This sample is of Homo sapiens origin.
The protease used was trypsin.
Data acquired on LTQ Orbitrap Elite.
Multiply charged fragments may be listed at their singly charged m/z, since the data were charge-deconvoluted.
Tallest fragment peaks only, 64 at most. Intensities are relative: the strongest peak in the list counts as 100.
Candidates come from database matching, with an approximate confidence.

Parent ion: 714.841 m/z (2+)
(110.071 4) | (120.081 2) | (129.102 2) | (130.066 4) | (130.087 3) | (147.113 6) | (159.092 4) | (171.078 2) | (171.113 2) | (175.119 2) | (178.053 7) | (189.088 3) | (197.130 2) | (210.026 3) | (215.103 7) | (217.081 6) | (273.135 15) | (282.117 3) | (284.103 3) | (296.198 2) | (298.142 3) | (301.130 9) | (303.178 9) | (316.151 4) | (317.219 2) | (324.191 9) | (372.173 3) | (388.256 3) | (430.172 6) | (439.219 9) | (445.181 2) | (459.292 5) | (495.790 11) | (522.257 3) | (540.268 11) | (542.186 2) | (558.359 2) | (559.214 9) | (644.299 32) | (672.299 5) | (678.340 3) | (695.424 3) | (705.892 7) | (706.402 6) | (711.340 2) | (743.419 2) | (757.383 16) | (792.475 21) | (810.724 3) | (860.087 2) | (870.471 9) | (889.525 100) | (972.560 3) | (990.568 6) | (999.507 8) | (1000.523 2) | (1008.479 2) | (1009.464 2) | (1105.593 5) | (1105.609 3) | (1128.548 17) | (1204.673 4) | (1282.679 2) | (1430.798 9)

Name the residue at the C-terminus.
R, arginine.

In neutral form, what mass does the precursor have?
The value is 1427.667 Da, the product of (m/z − 1.00728) and 2.

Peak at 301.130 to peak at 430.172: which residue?
A gap of 129.042 fits glutamate (E), residue mass 129.043.

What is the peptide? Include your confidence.
NWEEIIPEDQR, almost certain

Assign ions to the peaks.
644.299: y5; 1128.548: y9; 757.383: y6; 273.135: a2; 303.178: y2; 301.130: b2; 870.471: y7; 559.214: b4; 999.507: y8; 430.172: b3; 672.299: b5; 159.092: imm. W; 284.103: b2-NH3; 372.173: EEI internal; 175.119: y1; 542.186: b4-NH3

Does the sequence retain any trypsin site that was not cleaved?
Zero missed sites.